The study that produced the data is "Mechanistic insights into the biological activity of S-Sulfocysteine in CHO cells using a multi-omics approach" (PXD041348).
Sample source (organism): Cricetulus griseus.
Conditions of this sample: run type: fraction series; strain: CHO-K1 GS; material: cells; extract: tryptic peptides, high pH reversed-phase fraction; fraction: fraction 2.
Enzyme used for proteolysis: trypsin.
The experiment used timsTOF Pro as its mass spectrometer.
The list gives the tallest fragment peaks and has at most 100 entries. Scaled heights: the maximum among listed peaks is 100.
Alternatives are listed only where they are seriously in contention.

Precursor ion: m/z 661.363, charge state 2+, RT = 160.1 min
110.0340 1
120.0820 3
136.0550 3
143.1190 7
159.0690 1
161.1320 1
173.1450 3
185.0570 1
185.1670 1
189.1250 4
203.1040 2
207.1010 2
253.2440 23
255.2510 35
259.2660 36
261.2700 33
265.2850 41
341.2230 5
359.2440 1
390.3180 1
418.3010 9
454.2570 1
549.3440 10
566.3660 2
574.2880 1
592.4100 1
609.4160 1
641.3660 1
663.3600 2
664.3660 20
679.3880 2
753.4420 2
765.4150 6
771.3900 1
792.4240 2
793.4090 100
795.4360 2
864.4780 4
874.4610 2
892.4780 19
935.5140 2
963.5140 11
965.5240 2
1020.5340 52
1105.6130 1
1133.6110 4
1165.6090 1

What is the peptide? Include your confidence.
[TMTpro]-LMDEVAGIVA
Confidence: very likely, 90%

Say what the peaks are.
793.41: b4
1020.53: b7
664.37: b3
892.48: b5
963.51: b6
549.34: b2
418.30: b1
765.42: a4
1133.61: b8
864.48: a5
189.13: y2
874.46: b5-H2O
935.51: a6

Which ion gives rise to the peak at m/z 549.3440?
What appears at m/z 549.3440 is b2, namely the first 2 residues (LM), charge 1+.

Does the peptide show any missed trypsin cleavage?
The peptide contains none.

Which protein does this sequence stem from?
Cytosolic acyl coenzyme A thioester hydrolase (Acot7, A0A8C2LKR1), residues 253 to 262.